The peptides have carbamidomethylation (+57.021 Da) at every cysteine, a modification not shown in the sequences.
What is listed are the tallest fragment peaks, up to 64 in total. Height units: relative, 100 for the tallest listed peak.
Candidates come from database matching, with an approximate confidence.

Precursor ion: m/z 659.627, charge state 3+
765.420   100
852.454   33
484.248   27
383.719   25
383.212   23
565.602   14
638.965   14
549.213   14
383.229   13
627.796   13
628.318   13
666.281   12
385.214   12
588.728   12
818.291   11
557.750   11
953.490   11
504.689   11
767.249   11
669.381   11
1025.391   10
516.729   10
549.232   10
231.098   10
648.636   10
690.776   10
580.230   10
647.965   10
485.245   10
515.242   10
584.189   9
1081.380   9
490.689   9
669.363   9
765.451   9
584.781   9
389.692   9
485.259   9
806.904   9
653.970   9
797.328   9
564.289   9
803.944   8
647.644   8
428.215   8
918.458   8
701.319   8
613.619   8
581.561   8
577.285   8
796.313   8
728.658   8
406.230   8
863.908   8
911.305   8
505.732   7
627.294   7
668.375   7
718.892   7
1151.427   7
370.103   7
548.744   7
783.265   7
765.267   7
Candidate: EKS(ph)QDGGELTSPALGLASH
Probability: 0.90
Calculated monoisotopic mass: 1975.8888 Da; Matched intensity: 31%; Backbone bonds with an ion: 7 of 18; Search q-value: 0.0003; Organism: Homo sapiens
What each peak is: 383.21 -> y8^2 | 484.25 -> y5 | 557.75 -> b11-H3PO4^2 | 653.97 -> precursor-NH3^3 | 668.38 -> y7 | 690.78 -> b13^2 | 765.42 -> y8 | 852.45 -> y9 | 911.31 -> b8 | 953.49 -> y10

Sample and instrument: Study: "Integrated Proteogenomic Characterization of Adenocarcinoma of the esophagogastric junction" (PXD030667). In terms of species, the sample is from Homo sapiens. Protein cleavage by trypsin. Run on autoflex.